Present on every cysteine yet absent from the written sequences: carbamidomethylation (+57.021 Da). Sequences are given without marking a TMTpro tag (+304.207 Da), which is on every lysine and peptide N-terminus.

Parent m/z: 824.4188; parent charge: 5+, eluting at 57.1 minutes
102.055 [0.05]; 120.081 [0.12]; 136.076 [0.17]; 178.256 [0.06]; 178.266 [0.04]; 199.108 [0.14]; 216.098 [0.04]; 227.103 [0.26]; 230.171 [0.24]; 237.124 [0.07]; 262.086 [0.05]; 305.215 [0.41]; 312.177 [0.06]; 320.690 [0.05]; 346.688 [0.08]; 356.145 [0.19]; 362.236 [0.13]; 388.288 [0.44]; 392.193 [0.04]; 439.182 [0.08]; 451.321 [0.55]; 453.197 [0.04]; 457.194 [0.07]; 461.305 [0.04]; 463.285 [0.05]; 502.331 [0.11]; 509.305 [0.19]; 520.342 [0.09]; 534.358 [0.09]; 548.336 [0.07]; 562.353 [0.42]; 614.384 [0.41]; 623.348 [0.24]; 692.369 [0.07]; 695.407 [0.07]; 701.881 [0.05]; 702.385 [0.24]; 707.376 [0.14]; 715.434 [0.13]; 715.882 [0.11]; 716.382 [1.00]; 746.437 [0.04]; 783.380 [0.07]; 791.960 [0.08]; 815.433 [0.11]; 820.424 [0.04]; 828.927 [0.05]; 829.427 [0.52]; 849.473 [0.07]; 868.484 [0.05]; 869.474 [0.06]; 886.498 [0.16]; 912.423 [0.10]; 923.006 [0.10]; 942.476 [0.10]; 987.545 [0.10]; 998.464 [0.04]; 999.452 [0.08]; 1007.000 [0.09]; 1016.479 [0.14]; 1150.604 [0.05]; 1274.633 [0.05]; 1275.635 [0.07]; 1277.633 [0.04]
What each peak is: 102.055 Imm-E | 120.081 Imm-F | 136.076 Imm-Y | 199.108 internal PE-CO | 216.098 internal NT | 227.103 internal PE | 262.086 internal TC | 305.215 whole tag | 356.145 internal EPE | 362.236 b1 | 451.321 y1 | 453.197 internal PEPE | 457.194 internal PEET | 502.331 internal SK-H2O | 509.305 b2 | 520.342 internal SK | 548.336 internal DK | 614.384 y2 | 623.348 b3 | 695.407 internal FDK | 707.376 b7-H2O++ | 715.434 y3 | 716.382 b7++ | 746.437 internal ESKP | 783.380 b4 | 791.960 y8++ | 820.424 b9-H2O++ | 829.427 b9++ | 849.473 y9++ | 868.484 y5-H2O | 869.474 y5-NH3 | 886.498 y5 | 912.423 b5 | 923.006 y10++ | 942.476 b11++ | 987.545 y6 | 999.452 b6 | 1007.000 b12++ | 1150.604 y7
Sequence: GFNCESKPEPEETCFDKYTGNTYK
P(correct): 99%
Molecular formula: C157[13C]28H281N35[15N]8O57S2 | Calculated monoisotopic mass: 4117.0555 Da | Share of listed intensity explained: 70% | Bond coverage: 19 of 23 | Measured neutral mass: 4117.058 Da

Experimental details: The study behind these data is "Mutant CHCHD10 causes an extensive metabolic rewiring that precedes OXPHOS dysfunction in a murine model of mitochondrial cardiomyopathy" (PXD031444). Species of origin: Mus musculus. Conditions of this sample: material: heart. Protein cleavage by trypsin. MS instrument: Orbitrap Fusion Lumos | fragmentation: HCD.